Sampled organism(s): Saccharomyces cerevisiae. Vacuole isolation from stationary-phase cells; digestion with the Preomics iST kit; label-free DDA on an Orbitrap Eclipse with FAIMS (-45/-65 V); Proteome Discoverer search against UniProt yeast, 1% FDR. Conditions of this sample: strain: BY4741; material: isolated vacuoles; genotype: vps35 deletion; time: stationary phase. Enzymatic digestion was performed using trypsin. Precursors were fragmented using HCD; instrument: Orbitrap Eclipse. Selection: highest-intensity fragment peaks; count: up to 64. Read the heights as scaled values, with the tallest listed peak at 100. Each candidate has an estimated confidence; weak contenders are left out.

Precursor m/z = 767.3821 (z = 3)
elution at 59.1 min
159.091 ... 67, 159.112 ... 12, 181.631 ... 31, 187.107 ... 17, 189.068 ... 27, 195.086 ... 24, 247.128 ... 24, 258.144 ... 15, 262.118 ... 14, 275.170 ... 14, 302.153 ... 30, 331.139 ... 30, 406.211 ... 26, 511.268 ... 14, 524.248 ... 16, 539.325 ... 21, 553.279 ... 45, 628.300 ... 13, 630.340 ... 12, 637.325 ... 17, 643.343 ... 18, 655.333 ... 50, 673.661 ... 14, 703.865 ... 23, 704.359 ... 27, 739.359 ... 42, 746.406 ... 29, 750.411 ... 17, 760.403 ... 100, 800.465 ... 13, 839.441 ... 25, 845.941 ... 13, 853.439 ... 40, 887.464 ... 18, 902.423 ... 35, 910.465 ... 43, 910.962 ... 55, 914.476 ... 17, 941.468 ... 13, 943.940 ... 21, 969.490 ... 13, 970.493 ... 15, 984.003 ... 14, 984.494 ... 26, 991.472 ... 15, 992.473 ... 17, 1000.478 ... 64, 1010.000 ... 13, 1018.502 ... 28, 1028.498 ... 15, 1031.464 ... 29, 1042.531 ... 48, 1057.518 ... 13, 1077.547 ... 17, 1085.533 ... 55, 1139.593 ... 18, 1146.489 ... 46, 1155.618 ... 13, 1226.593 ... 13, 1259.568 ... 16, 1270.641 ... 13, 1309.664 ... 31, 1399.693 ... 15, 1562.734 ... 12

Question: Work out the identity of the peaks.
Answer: 247.13 = y2 +VE | 991.47 = y8 | 195.09 = b2 +GH | 524.25 = b5 +SIE | 637.33 = b6 +L | 750.41 = b7 +I | 887.46 = b8 +H | 1309.66 = b12 | 655.33 = b12++ | 703.87 = b13++ +P | 760.40 = b14++ +L | 853.44 = b15++ +W | 910.47 = b16++ +N | 984.00 = b17++ +F | 1146.49 = y10-NH3 | 1018.50 = b18-H2O++ | 159.09 = W immonium | 910.96 = b16++ isotope | 992.47 = y8 isotope

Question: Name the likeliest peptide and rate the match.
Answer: {"GHSIELIHHLGDPLWNFSVE": 0.99}

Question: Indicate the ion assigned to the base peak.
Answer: mz=760.403; ion=b14++; description=the first 14 residues (GHSIELIHHLGDPL), charge 2+

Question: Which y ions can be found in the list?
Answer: y2 and y8.

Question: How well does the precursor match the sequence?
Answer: Calculated m/z: 767.3868; error: -6.1 ppm.

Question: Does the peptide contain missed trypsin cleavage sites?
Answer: None.